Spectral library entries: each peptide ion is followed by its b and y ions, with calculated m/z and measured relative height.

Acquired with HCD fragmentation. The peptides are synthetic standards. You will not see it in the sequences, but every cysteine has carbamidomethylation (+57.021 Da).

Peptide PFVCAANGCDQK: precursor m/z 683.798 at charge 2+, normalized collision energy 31
147.1128	14	y1
245.1284	100	b2
275.1714	12	y2
344.1969	25	b3
390.1983	4	y3
504.2275	11	b4
512.2028	5	y9^2+
550.2290	7	y4
561.7369	5	y10^2+
575.2646	5	b5
607.2504	21	y5
646.3018	4	b6
721.2933	12	y6
760.3447	2	b7
792.3305	15	y7
863.3676	23	y8
1023.3983	38	y9
1122.4667	21	y10
1220.4823	1	b11
1269.5350	9	y11

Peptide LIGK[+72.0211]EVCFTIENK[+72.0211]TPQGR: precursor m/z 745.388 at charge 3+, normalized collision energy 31
175.1190	49	y1
227.1754	15	b2
232.1404	19	y2
279.6534	1	y5^2+
284.1969	2	b3
307.1814	1	b5^2+
360.1990	7	y3
436.7310	3	b7^2+
436.7329	7	y7^2+
457.2518	100	y4
484.3130	4	b4
557.7962	3	y9^2+
558.2994	54	y5
560.7890	19	b9^2+
608.3200	5	y10^2+
613.3555	14	b5
681.8523	3	b11^2+
681.8542	1	y11^2+
712.4240	16	b6
758.4155	16	y6
761.8696	1	y12^2+
811.4037	1	y13^2+
872.4584	60	y7
875.9250	1	y14^2+
889.4557	1	b14^2+
937.9821	1	b15^2+
1001.5010	45	y8
1002.0114	1	b16^2+
1061.0359	1	y17^2+
1114.5851	13	y9
1120.5707	2	b9
1215.6328	8	y10
1362.6974	1	b11
1362.7012	5	y11

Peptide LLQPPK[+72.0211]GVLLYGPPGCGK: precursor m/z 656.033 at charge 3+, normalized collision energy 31
147.1128	33	y1
204.1343	6	y2
227.1754	15	b2
259.6232	18	y5^2+
336.6603	33	y7^2+
355.2340	24	b3
364.1649	1	y3
421.1864	12	y4
452.2867	10	b4
474.7340	2	y9^2+
549.3395	5	b5
647.8921	14	b11^2+
672.3134	100	y7
676.4028	14	b12^2+
749.4556	1	b6
835.3767	3	y8
905.5455	42	b8
1018.6295	24	b9
1131.7136	9	b10
1351.7983	1	b12

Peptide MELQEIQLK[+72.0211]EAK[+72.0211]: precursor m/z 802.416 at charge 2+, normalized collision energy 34
261.0904	100	b2
374.1744	16	b3
419.2137	14	y3
619.3297	30	y4
631.2756	9	b5
732.4138	31	y5
860.4724	23	y6
973.5565	46	y7
1102.5990	44	y8
1230.6576	19	y9
1343.7417	9	y10